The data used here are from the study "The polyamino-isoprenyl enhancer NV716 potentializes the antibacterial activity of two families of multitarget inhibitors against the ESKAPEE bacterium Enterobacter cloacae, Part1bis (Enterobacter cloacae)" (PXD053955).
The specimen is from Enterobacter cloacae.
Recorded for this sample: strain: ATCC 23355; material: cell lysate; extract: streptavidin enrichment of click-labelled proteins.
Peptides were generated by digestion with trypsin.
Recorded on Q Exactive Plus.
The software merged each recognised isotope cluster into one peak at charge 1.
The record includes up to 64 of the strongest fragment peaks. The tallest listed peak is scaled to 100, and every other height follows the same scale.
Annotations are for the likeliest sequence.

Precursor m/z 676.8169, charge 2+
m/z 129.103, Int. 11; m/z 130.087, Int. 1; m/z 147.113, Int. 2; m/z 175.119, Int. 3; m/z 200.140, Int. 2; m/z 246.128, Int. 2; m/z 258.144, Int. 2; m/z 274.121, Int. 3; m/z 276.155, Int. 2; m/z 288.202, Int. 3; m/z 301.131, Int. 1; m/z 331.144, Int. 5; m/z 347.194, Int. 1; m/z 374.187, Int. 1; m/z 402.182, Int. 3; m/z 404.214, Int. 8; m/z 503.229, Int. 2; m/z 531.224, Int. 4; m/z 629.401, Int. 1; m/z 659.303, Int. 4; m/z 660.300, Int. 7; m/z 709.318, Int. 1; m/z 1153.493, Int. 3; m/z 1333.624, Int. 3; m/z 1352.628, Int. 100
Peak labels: y1 at 147.11 | y9 at 1153.49 | b2 at 200.14 | y1-H2O at 129.10 | y1-NH3 at 130.09 | y2-NH3 at 258.14 | y4-NH3 at 503.23 | b9-NH3(2+) at 531.22 | precursor at 1352.63
Proposed sequence: AKDQNFENMQK
ID confidence: 0.60
Other possibilities: something else, probability 0.40